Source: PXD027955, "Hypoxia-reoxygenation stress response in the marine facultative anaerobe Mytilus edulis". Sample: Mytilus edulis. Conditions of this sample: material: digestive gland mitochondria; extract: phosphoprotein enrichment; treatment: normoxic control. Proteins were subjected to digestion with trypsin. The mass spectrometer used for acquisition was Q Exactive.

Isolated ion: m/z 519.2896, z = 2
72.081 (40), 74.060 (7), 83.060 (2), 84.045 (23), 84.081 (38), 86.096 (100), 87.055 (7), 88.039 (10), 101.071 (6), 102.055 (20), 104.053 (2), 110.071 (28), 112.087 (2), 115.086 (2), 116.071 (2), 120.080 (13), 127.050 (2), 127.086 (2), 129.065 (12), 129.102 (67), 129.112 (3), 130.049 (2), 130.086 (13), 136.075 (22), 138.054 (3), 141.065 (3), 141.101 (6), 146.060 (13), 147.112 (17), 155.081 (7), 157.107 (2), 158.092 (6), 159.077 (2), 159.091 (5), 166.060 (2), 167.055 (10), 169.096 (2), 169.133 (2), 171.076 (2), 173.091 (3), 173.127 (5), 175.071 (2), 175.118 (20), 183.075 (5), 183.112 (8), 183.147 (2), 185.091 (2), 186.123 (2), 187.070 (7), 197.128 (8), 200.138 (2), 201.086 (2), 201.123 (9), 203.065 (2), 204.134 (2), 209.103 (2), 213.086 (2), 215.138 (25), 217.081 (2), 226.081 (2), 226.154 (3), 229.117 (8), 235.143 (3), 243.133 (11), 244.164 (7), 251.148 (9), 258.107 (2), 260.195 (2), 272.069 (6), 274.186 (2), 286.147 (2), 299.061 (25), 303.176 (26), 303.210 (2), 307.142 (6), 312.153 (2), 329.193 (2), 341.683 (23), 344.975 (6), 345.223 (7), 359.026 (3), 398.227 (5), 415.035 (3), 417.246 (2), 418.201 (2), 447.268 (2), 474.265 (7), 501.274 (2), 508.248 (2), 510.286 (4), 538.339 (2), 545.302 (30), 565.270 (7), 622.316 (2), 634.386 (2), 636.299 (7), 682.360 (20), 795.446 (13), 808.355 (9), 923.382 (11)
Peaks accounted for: 175.12 is y1; 345.22 is y3; 474.27 is y4; 545.30 is y5; 682.36 is y6; 341.68 is y6^2; 795.45 is y7; 398.23 is y7^2; 243.13 is b2; 157.11 is y1-18; 158.09 is y1-17; 102.06 is a1; 215.14 is a2; 510.29 is precursor-18^2; 258.11 is int. AEG; 84.05 is immonium E-18; 86.10 is immonium L/I; 110.07 is immonium H; 112.09 is immonium R-17; 129.11 is immonium R
Sequence: EILHAEGIR [secure, 99%]
Elemental formula: C45H76N14O14
Precursor mass error: -1.8 ppm
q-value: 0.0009
Protein: SLC25A2_15 (MEDL_43792, A0A8S3TBP2)
Organism: Mytilus edulis
Precursor neutral mass: 1036.565 Da
Order taken from the database: E1-I2, G7-I8